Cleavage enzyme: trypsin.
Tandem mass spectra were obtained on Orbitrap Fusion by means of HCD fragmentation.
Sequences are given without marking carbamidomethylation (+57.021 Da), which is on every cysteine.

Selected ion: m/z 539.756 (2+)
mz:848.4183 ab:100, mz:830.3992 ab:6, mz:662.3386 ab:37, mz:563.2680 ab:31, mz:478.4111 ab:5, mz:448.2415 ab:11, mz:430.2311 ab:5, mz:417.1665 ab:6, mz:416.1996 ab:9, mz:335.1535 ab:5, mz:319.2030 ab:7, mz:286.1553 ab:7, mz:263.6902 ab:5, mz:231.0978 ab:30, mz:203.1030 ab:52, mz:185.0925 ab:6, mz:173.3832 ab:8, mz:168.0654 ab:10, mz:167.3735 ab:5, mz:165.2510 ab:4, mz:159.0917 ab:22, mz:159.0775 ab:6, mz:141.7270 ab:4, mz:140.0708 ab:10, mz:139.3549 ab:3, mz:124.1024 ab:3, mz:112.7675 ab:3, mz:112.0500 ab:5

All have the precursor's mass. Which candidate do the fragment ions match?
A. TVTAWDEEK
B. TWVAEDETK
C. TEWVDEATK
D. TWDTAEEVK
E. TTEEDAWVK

Answer: C
Per candidate, the matched b and y ions number 0 for A, 0 for B, 6 for C, 0 for D and 1 for E.

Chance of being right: 0.99
Labelled peaks:
  848.4183 y7
  203.1030 a2
  662.3386 y6
  563.2680 y5
  231.0978 b2
  159.0917 W immonium
  448.2415 y4
  416.1996 y7-NH3^2
  286.1553 internal WV
  319.2030 y3
  417.1665 internal DEAT
  830.3992 y7-H2O
  430.2311 y4-H2O